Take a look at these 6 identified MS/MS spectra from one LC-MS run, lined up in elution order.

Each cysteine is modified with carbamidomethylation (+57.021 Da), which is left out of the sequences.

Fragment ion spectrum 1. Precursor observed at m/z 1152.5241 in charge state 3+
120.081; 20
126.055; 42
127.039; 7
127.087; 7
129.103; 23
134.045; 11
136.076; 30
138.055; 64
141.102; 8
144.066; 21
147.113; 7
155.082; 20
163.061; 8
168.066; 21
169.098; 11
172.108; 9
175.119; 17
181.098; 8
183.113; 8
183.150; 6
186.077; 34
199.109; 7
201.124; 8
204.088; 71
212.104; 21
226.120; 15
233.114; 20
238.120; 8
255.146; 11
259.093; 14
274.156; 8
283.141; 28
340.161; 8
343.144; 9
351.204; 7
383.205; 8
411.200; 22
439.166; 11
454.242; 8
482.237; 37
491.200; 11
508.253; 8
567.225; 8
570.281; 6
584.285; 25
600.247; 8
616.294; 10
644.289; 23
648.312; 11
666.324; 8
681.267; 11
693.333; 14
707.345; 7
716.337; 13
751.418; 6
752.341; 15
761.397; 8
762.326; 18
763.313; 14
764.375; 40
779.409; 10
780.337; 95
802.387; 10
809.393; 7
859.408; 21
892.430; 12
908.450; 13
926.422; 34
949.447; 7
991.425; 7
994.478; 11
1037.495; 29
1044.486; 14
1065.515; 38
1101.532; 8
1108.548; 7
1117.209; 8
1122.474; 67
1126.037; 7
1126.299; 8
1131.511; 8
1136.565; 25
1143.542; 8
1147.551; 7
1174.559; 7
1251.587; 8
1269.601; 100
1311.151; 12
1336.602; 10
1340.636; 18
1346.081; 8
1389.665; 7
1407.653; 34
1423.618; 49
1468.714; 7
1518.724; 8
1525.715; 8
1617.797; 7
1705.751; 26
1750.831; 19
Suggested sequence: M(+15.99)YQGAGGVPGGMPGFPGGAPGAGGAAPGAGGAGPTIEEVD (fairly high)
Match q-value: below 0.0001
Protein match: Heat shock 70 kDa protein cognate 4 (BmHSC70-4, Q8N0P2)
Organism: Bombyx mori
Measured neutral mass: 3454.550 Da
Stretches of unproven order: M1-Q3, G4-A5, P9-G11, P13-F15, P16-A19, P20-A22, G23-A25, P27-A29, G30-A32, P34-I36
What each peak is: imm. F 120.081; y1 134.045; imm. Y 136.076; int PGG 212.104; int GAP 226.120; y2 233.114; int PGGA 283.141; int PGAGG 340.161; int PGGM 343.144; int PGAGGA 411.200; b3 439.166; y4 491.200; b5 567.225; int PTIEE 570.281; b7 681.267; b8-CH4SO 716.337; a8 752.341; b8-H2O 762.326; b8-NH3 763.313; b8 780.337; y7 802.387; y8 859.408; b11 991.425; y11 1044.486; b12 1122.474; y14-H2O 1251.587; y14 1269.601; y15 1340.636; b15 1423.618; y18 1525.715; b19 1705.751; y21 1750.831

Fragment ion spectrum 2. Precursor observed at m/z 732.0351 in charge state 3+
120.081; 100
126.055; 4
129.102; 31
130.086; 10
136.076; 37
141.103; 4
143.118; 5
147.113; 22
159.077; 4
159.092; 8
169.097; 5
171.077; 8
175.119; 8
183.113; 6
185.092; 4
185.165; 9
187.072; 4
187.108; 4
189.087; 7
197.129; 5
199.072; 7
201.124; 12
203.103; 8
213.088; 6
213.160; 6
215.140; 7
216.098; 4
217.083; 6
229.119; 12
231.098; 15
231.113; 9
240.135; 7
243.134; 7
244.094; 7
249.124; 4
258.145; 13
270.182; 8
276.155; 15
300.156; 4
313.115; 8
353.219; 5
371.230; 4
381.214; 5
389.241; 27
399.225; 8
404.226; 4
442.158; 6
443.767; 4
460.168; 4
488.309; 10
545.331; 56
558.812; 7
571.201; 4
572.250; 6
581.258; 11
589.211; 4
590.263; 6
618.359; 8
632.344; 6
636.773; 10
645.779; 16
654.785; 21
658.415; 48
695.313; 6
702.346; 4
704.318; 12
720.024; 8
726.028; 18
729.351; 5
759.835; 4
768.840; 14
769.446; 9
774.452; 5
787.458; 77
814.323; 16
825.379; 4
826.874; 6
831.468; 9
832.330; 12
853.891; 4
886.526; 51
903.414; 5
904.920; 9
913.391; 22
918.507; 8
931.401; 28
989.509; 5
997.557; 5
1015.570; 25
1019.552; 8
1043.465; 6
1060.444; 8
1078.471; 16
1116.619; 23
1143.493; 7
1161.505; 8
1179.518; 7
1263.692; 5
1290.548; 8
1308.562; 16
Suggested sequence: ESNEEKDVFTEVEIGVLEK (high)
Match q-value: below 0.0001
Protein match: Hypoxia up-regulated protein 1 (101746297, A0A1L6UW57)
Organism: Bombyx mori
Measured neutral mass: 2193.083 Da
Stretches of unproven order: E1-S2, N3-E4, K6-D7
What each peak is: imm. F 120.081; y1-H2O 129.102; y1-NH3 130.086; y1 147.113; int VL-CO 185.165; a2 189.087; b2-H2O 199.072; int EV-CO 201.124; int TE-CO 203.103; int TE-H2O 213.088; int VL 213.160; int EI-CO 215.140; int NE-CO 216.098; b2 217.083; int EV 229.119; int TE 231.098; int FT-H2O 231.113; int EI 243.134; int NE 244.094; int FT 249.124; y2-H2O 258.145; int IGV 270.182; y2 276.155; int EIG 300.156; b3-H2O 313.115; y3-H2O 371.230; y3 389.241; int VEIG 399.225; b4-H2O 442.158; y8(2+) 443.767; b4 460.168; y4 488.309; y5 545.331; y10(2+) 558.812; b5-H2O 571.201; b10-H2O(2+) 581.258; b5 589.211; b10(2+) 590.263; y11(2+) 632.344; b11-H2O(2+) 645.779; b11(2+) 654.785; y6 658.415; b12-H2O(2+) 695.313; b12(2+) 704.318; parent-H2O(3+) 726.028; b13-H2O(2+) 759.835; b13(2+) 768.840; y7-H2O 769.446; y7 787.458; b7-H2O 814.323; b14(2+) 825.379; b7 832.330; b15(2+) 853.891; y8 886.526; b8-H2O 913.391; b8 931.401; y17(2+) 989.509; y9-H2O 997.557; y9 1015.570; b9 1078.471; y10 1116.619; b10-H2O 1161.505; b10 1179.518; y11 1263.692; b11-H2O 1290.548; b11 1308.562

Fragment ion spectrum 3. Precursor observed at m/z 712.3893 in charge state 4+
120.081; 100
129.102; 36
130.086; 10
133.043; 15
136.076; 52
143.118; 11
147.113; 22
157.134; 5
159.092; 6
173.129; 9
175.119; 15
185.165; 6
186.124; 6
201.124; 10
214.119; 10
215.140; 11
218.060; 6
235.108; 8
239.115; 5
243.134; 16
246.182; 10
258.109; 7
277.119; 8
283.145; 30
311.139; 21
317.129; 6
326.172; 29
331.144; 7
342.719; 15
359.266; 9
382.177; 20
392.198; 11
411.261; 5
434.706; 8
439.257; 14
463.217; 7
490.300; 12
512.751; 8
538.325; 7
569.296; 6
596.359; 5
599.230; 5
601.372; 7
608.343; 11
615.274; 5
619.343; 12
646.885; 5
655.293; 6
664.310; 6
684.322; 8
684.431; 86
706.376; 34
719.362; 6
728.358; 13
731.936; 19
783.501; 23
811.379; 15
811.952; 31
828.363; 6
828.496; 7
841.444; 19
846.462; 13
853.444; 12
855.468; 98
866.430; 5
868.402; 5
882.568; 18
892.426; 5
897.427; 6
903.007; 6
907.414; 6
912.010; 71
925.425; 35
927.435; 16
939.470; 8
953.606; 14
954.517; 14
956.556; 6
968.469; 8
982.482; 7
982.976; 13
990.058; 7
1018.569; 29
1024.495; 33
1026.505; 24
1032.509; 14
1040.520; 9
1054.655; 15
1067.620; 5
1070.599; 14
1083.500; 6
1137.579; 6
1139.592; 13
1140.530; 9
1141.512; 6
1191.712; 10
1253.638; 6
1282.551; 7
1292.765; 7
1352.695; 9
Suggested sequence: YFALCGVGGVLSCGLTHTAVVPLDLVK (high)
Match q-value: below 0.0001
Protein match: Phosphate carrier protein, mitochondrial (733022, Q1HPL2)
Organism: Bombyx mori
Measured neutral mass: 2845.528 Da
Stretches of unproven order: Y1-F2, L4-C5, G6-V7, G14-L15, P22-D24
What each peak is: imm. F 120.081; y1-H2O 129.102; y1-NH3 130.086; imm. C(cam) 133.043; imm. Y 136.076; y1 147.113; int LS-CO 173.129; int LS 201.124; int GVG 214.119; int LT 215.140; int CG 218.060; int TH 239.115; y2 246.182; a2 283.145; b2 311.139; int CGV 317.129; int PLD 326.172; int LCG 331.144; y6(2+) 342.719; y3 359.266; b3 382.177; int PLDL 439.257; int PLDLV 538.325; y11(2+) 596.359; y17(3+) 608.343; y12(2+) 646.885; b5 655.293; y6 684.431; y14(2+) 731.936; y7 783.501; b7 811.379; y15(2+) 811.952; y16-H2O(2+) 846.462; y16(2+) 855.468; b8 868.402; y8 882.568; a9 897.427; y17-H2O(2+) 903.007; b9-H2O 907.414; y17(2+) 912.010; b9 925.425; y9 953.606; b19(2+) 982.976; y19(2+) 990.058; y20(2+) 1018.569; b10 1024.495; b20(2+) 1032.509; y10 1054.655; b11 1137.579; y11 1191.712; y12 1292.765
Further peaks fit a co-eluting peptide: RDDIDIILINQNIAELIR, 3+, precursor 713.08. Ions: y1 175.119; y5 601.372; b5 615.274; b6 728.358; y7 828.496; b7 841.444; y8 956.556; b9 1067.620; y9 1070.599

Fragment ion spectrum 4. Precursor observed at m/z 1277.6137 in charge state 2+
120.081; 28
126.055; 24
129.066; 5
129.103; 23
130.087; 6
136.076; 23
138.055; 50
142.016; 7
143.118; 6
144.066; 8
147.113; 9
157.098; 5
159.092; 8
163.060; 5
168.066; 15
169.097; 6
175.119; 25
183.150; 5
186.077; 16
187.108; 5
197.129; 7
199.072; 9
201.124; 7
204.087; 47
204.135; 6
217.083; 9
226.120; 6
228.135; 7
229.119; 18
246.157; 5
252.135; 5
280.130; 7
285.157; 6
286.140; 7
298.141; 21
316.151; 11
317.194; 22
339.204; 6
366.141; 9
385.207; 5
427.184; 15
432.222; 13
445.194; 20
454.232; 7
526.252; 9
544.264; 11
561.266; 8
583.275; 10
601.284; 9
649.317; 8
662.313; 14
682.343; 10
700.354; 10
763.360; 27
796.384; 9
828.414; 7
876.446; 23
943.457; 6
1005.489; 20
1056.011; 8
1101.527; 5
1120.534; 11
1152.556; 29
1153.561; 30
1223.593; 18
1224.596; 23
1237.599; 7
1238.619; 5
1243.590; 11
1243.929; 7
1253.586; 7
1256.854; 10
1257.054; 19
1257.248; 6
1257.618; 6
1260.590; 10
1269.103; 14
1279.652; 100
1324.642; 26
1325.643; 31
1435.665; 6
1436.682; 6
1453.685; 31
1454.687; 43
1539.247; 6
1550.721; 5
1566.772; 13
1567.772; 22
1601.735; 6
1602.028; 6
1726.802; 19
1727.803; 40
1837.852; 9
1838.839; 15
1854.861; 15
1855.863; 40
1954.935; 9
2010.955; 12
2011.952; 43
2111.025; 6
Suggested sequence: ESVEVGVQCIETAFELTTEDAAR (high)
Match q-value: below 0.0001
Protein match: SGTA homodimerisation domain-containing protein (A0A8R2DLT3)
Organism: Bombyx mori
Measured neutral mass: 2553.213 Da
Stretches of unproven order: E1-S2
What each peak is: imm. F 120.081; y1 175.119; b2-H2O 199.072; b2 217.083; y2 246.157; int GVQ 285.157; int EVG 286.140; b3-H2O 298.141; b3 316.151; y3 317.194; int VEVG 385.207; b4-H2O 427.184; y4 432.222; b4 445.194; b5-H2O 526.252; b5 544.264; y5 561.266; b6-H2O 583.275; b6 601.284; y6 662.313; b7-H2O 682.343; b7 700.354; y7 763.360; b8 828.414; y8 876.446; y9 1005.489; b10 1101.527; y10 1152.556; y10 iso1 1153.561; y11 1223.593; y11 iso1 1224.596; parent-NH3(2+) 1269.103; y12 1324.642; y12 iso1 1325.643; y13-H2O 1435.665; y13 1453.685; y13 iso1 1454.687; y14 1566.772; y14 iso1 1567.772; y15 1726.802; y16 1854.861; y18 2010.955

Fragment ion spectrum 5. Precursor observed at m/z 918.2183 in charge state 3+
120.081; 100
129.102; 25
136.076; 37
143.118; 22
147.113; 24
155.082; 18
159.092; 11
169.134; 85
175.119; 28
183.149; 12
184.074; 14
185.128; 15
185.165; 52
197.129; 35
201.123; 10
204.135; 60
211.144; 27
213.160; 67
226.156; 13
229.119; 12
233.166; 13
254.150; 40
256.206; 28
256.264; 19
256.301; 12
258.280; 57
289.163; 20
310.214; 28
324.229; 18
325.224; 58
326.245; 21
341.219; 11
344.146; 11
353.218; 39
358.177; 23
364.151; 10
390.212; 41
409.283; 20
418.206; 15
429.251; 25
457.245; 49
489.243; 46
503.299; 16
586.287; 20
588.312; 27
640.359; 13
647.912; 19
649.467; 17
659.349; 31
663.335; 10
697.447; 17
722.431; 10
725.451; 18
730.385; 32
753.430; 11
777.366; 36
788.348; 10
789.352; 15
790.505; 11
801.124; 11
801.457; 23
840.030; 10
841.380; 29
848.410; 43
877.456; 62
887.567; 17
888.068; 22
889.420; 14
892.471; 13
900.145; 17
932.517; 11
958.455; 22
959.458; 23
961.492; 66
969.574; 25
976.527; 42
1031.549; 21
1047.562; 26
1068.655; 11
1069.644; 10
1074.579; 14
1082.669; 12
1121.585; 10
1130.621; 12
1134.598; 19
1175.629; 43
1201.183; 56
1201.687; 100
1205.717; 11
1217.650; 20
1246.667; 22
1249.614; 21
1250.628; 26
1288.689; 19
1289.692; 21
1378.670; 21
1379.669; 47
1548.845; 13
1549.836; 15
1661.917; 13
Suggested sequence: IVLPIIFGVGSVVVLATIIANCLWGK (high)
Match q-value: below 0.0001
Protein match: NADH-cytochrome b5 reductase (A0A8R2AN68)
Organism: Bombyx mori
Measured neutral mass: 2751.633 Da
Stretches of unproven order: I1-V2, P4-I6, F7-L15
What each peak is: imm. F 120.081; y1-H2O 129.102; y1 147.113; imm. W 159.092; a2 185.165; y2 204.135; b2 213.160; int VLP 310.214; int LPI 324.229; b3 326.245; y3 390.212; y4 503.299; y10(2+) 588.312; b6 649.467; y5 663.335; y6 777.366; y7 848.410; y8 961.492; y9 1074.579; y10 1175.629; y11 1246.667

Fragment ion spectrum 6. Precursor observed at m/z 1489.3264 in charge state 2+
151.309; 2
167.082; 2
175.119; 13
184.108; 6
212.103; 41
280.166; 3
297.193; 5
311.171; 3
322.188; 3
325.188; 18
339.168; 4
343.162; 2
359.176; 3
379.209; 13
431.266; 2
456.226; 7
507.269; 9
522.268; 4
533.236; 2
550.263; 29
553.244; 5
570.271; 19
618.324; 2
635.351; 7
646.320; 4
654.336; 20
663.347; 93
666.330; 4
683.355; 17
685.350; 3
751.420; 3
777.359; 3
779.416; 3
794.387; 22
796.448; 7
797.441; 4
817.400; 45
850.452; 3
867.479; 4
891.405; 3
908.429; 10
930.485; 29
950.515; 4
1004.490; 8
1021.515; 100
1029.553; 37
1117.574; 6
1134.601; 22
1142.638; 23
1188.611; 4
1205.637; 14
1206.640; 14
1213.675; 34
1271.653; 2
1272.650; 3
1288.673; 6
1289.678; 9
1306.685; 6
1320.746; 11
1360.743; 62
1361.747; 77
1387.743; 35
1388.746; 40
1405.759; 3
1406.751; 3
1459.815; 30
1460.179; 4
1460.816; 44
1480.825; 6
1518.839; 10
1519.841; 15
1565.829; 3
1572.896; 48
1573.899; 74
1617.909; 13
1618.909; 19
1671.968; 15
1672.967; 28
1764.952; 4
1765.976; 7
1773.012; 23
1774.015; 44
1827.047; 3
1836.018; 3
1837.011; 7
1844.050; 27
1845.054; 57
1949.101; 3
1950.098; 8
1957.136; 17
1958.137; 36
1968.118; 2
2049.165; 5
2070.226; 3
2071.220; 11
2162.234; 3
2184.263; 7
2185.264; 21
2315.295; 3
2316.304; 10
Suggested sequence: (-17.03)-QNLPNLMNLLATVLVFAIVIYFQGFR (high)
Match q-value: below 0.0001
Protein match: Transport protein Sec61 alpha subunit (733068, Q19AA9)
Organism: Bombyx mori
Measured neutral mass: 2976.638 Da
Stretches of unproven order: Q1-L3, P4-N5
What each peak is: y1 175.119; int PN-CO 184.108; int PN 212.103; a3 311.171; y2 322.188; int NLP 325.188; b3 339.168; int NLM 359.176; y3 379.209; int LVFA 431.266; int PNLM 456.226; y4 507.269; a5 522.268; b5-NH3 533.236; b5 550.263; int PNLMN 570.271; a6 635.351; b6-NH3 646.320; y5 654.336; b6 663.347; int PNLMNL 683.355; b7-NH3 777.359; b7 794.387; y6 817.400; b8-NH3 891.405; b8 908.429; y7 930.485; b9-NH3 1004.490; b9 1021.515; y8 1029.553; b10-NH3 1117.574; b10 1134.601; y9 1142.638; b11-NH3 1188.611; b11 1205.637; b11 iso1 1206.640; y10 1213.675; b12-H2O 1288.673; b12-H2O iso1 1289.678; b12 1306.685; y11 1360.743; y11 iso1 1361.747; b13-H2O 1387.743; b13-H2O iso1 1388.746; b13 1405.759; b13 iso1 1406.751; y12 1459.815; y12 iso1 1460.816; b14 1518.839; b14 iso1 1519.841; y13 1572.896; y13 iso1 1573.899; b15 1617.909; b15 iso1 1618.909; y14 1671.968; y14 iso1 1672.967; y15 1773.012; y15 iso1 1774.015; b17 1836.018; y16 1844.050; y16 iso1 1845.054; b18 1949.101; y17 1957.136; y17 iso1 1958.137; y18 2070.226; y19 2184.263; y20 2315.295

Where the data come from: Sample from Bombyx mori. Sample details: extract: HILIC glycopeptide enrichment, trypsin in-solution digest. Enzyme used for proteolysis: trypsin. Precursors were fragmented using HCD; instrument: Q Exactive HF.